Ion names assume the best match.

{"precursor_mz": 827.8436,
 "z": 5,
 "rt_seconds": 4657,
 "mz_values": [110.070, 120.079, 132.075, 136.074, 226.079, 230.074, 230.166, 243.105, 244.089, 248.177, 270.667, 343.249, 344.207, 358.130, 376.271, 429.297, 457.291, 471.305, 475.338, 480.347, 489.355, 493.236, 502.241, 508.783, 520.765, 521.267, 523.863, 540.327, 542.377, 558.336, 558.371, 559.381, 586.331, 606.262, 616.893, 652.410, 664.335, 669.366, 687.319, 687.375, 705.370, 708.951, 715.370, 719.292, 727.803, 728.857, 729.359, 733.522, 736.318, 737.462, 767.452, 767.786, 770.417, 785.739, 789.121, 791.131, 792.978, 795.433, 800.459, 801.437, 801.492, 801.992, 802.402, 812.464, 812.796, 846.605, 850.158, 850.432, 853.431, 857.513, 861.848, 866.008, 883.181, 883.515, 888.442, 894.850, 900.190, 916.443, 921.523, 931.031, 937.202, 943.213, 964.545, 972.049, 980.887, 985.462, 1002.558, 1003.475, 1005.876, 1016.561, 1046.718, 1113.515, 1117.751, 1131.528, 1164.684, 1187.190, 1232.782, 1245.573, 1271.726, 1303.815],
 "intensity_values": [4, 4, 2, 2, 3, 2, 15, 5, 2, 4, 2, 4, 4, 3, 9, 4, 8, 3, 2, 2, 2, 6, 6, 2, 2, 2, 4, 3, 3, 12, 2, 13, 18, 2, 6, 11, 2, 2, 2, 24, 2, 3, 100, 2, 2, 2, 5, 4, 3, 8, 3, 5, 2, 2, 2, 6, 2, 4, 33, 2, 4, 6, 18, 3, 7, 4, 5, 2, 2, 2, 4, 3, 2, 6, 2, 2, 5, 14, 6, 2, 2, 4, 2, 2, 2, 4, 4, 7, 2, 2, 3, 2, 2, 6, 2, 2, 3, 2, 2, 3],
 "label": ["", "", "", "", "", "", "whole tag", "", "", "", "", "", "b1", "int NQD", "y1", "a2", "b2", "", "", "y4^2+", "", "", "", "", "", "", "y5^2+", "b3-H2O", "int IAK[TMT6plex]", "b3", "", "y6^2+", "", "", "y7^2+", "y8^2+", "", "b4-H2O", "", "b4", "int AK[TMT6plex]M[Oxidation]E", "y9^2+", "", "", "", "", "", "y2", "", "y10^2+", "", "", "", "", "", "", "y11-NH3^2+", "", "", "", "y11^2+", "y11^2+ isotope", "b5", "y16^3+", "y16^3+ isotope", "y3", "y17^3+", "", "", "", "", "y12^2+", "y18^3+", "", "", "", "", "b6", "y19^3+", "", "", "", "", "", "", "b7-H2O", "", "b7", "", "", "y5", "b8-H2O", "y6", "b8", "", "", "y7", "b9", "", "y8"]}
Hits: {"[TMT6plex]-NLTEDNSQNQDVIAK[TMT6plex]M[Oxidation]EEQGLADASLLK[TMT6plex]K[TMT6plex]": "99%"}
PTMs: a TMT 6/10/11-plex tag on the N-terminus, a TMT 6/10/11-plex tag on K15, oxidation on M16, a TMT 6/10/11-plex tag on K28 and a TMT 6/10/11-plex tag on K29 | Chemical formula: C165[13C]16H304N42[15N]4O60S | Precursor mass error: -11.4 ppm | Explained intensity: 44% | Bond coverage: 25 of 28 | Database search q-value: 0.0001 | Protein match: Ataxin-10 (Atxn10, P28658) | Observed mass: 4134.182 Da | Stretches of unproven order: A14-E17

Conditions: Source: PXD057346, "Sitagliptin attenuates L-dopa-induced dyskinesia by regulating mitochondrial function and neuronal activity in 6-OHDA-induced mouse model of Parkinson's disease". The origin of the sample is Mus musculus. Experimental condition: run type: fraction series; material: striatum; mixed conditions: vehicle + L-dopa and sitagliptin + L-dopa; fraction: fraction 01. Digestion was done with trypsin. Fragment spectra were generated by HCD and measured on Orbitrap Exploris 240.